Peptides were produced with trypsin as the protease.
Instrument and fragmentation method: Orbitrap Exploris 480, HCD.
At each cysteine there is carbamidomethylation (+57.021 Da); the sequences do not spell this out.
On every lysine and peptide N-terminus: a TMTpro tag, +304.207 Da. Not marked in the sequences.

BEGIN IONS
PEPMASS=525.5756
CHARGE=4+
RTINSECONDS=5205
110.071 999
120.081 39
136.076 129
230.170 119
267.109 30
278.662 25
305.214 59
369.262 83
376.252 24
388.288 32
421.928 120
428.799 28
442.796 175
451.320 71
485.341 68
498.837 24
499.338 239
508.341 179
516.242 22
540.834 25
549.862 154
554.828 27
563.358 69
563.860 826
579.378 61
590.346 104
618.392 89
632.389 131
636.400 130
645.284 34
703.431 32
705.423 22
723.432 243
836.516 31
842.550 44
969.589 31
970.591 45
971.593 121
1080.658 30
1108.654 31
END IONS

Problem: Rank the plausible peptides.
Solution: KFLEHLSGAGK 0.99

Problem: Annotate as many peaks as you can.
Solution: [(110.071, "H immonium"), (563.860, "b4++"), (723.432, "y5"), (499.338, "b3++"), (508.341, "y2"), (442.796, "b2++"), (632.389, "b5++"), (636.400, "y4"), (421.928, "b5+++"), (618.392, "y4-H2O"), (369.262, "b1++"), (451.320, "y1"), (579.378, "y3"), (305.214, "intact tag"), (120.081, "F immonium"), (836.516, "y6"), (267.109, "internal-EH"), (705.423, "y5-H2O")]

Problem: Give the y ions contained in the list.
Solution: y1, y2, y3, y4, y5 and y6.

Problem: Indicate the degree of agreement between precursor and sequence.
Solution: Calculated m/z: 525.5753; error: +0.6 ppm.